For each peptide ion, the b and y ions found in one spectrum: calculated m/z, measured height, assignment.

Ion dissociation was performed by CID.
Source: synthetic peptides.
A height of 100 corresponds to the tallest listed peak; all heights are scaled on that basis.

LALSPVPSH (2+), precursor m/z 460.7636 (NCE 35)
156.08 2 y1
185.13 25 b2
220.12 1 y4++
243.11 1 y2
268.64 21 y5++
298.21 18 b3
312.16 1 y6++
340.16 21 y3
368.70 28 y7++
385.24 47 b4
404.22 1 y8++
439.23 2 y4
482.30 1 b5
536.28 100 y5
581.37 8 b6
623.31 54 y6
678.42 1 b7
736.40 44 y7
765.45 1 b8
807.44 3 y8

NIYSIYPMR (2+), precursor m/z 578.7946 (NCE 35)
175.12 1 y1
228.13 18 b2
306.16 1 y2
340.18 1 y5++
383.70 1 y6++
391.20 18 b3
403.21 23 y3
465.23 5 y7++
478.23 7 b4
521.77 2 y8++
566.28 52 y4
591.31 4 b5
679.36 11 y5
754.38 12 b6
766.39 32 y6
851.43 1 b7
929.45 100 y7
982.47 1 b8
1042.54 1 y8

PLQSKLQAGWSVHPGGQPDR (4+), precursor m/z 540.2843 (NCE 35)
175.12 5 y1
211.14 10 b2
258.13 1 y4++
288.48 1 y8+++
290.15 1 y2
315.15 1 y6++
334.21 1 b6++
339.20 7 b3
350.51 1 y10+++
363.68 56 y7++
387.20 4 y3
398.24 2 b7++
412.54 2 y11+++
426.23 3 b4
431.54 1 y12+++
432.21 6 y8++
433.76 2 b8++
455.22 6 y13+++
478.26 16 b13+++
481.74 2 y9++
510.61 1 b14+++
515.26 1 y4
525.26 8 y10++
529.62 5 b15+++
548.63 1 b16+++
554.33 2 b5
555.31 2 b10++
572.28 5 y5
578.30 1 y16+++
591.31 3 b17+++
598.82 2 b11++
607.31 20 y17+++
618.30 7 y11++
623.66 1 b18+++
629.30 8 y6
646.81 6 y12++
648.36 4 b12++
650.00 100 y18+++
662.01 15 b19+++
667.41 3 b6
682.33 18 y13++
716.89 31 b13++
726.35 27 y7
746.36 4 y14++
765.41 3 b14++
795.47 1 b7
802.90 4 y15++
822.44 1 b16++
863.41 1 y8
866.51 2 b8
866.95 2 y16++
886.47 2 b17++
910.46 1 y17++
923.53 1 b9
962.48 1 y9
992.51 1 b19++
1049.51 1 y10
1109.61 1 b10
1196.64 1 b11
1292.61 1 y12
1295.71 2 b12

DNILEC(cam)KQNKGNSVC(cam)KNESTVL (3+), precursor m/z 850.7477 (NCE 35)
231.17 1 y2
332.22 1 y3
343.16 40 b3
419.25 1 y4
437.21 1 b7++
456.25 17 b4
501.24 3 b8++
525.27 4 y9++
548.29 2 y5
558.26 3 b9++
585.29 15 b5
622.31 5 b10++
650.82 3 b11++
654.32 5 y12++
662.34 6 y6
707.84 19 b12++
718.36 18 y13++
745.32 29 b6
751.36 13 b13++
775.39 18 y14++
790.43 20 y7
800.89 65 b14++
873.41 12 b7
880.91 24 b15++
903.46 13 y16++
944.95 40 b16++
950.46 33 y8
983.48 74 y17++
1001.47 25 b8
1001.98 25 b17++
1048.00 66 y18++
1049.53 41 y9
1066.50 84 b18++
1104.54 78 y19++
1110.01 51 b19++
1115.52 15 b9
1136.56 9 y10
1160.54 100 b20++
1161.08 100 y20++
1210.07 29 b21++
1218.10 1 y21++
1243.61 8 b10
1250.60 4 y11
1300.63 1 b11
1307.63 12 y12
1414.67 1 b12
1435.72 1 y13
1501.71 1 b13
1549.76 1 y14
1600.77 2 b14
1677.82 1 y15

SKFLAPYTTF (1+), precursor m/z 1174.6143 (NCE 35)
363.20 1 b3
368.18 2 y3
476.29 2 b4
531.24 1 y4
547.32 30 b5
628.30 100 y5
644.38 2 b6
699.33 27 y6
807.44 19 b7
812.42 3 y7
908.49 33 b8
959.49 6 y8
1009.54 55 b9
1087.58 1 y9

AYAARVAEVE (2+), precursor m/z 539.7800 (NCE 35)
235.11 11 b2
247.13 35 y2
267.15 1 b5++
306.14 7 b3
352.20 1 b7++
376.17 21 y3
377.18 6 b4
387.21 1 y7++
416.72 16 b8++
422.73 4 y8++
447.21 6 y4
466.25 68 b9++
504.26 4 y9++
533.28 5 b5
546.28 2 y5
632.35 14 b6
702.38 10 y6
703.39 76 b7
773.42 11 y7
832.43 100 b8
844.45 39 y8
931.50 59 b9
1007.52 1 y9

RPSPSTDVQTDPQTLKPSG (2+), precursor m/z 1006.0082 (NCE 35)
341.19 1 b3
388.22 3 y4
438.25 1 b4
484.74 1 b9++
501.30 1 y5
525.28 1 b5
535.27 1 b10++
586.30 1 y11++
592.78 1 b11++
602.35 1 y6
626.33 1 b6
641.31 1 b12++
693.35 1 y13++
705.34 2 b13++
730.41 1 y7
741.35 17 b7
755.86 7 b14++
787.39 1 y15++
812.40 18 b15++
827.46 54 y8
840.42 5 b8
876.45 3 b16++
879.43 1 y17++
924.98 2 b17++
927.96 1 y18++
942.49 2 y9
968.48 7 b9
968.49 7 b18++
1043.54 1 y10
1069.53 4 b10
1171.60 1 y11
1184.55 100 b11
1270.66 8 y12
1281.61 1 b12
1385.69 1 y13
1409.67 6 b13
1486.74 1 y14
1510.71 3 b14
1573.77 1 y15
1623.80 8 b15
1670.82 1 y16
1751.89 2 b16
1757.86 2 y17
1854.91 1 y18

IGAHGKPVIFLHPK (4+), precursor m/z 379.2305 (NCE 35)
122.59 1 y2++
147.11 1 y1
165.44 1 y4+++
171.11 1 b2
188.78 1 b6+++
190.11 1 b4++
191.12 1 y3++
214.46 1 y5+++
218.62 1 b5++
221.13 1 b7+++
242.15 1 b3
244.17 5 y2
247.66 1 y4++
252.16 1 y6+++
254.15 1 b8+++
282.67 11 b6++
285.18 1 y7+++
291.85 2 b9+++
317.53 7 y8+++
321.19 3 y5++
331.19 1 b7++
340.87 1 b10+++
360.23 1 y9+++
378.57 1 b11+++
381.22 1 y3
424.25 2 b12+++
424.92 11 y11+++
427.27 1 y7++
436.23 1 b5
437.27 4 b9++
448.60 9 y12+++
456.60 1 b13+++
467.61 100 y13+++
475.79 7 y8++
494.31 5 y4
510.80 4 b10++
539.84 1 y9++
564.33 2 b6
567.35 3 b11++
568.35 3 y10++
635.87 1 b12++
636.88 1 y11++
641.38 6 y5
661.38 1 b7
672.40 1 y12++
754.46 2 y6
760.45 1 b8
853.53 1 y7
873.53 1 b9
950.58 1 y8
1020.60 1 b10

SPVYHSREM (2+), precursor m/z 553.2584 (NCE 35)
185.09 7 b2
279.10 1 y2
284.16 27 b3
330.15 15 y5++
336.16 1 b6++
411.68 22 y6++
414.21 9 b7++
435.20 12 y3
447.22 19 b4
461.22 42 y7++
478.73 43 b8++
509.74 46 y8++
522.23 71 y4
584.28 14 b5
659.29 100 y5
671.31 4 b6
822.36 92 y6
827.42 6 b7
921.42 21 y7
956.46 1 b8
1018.48 1 y8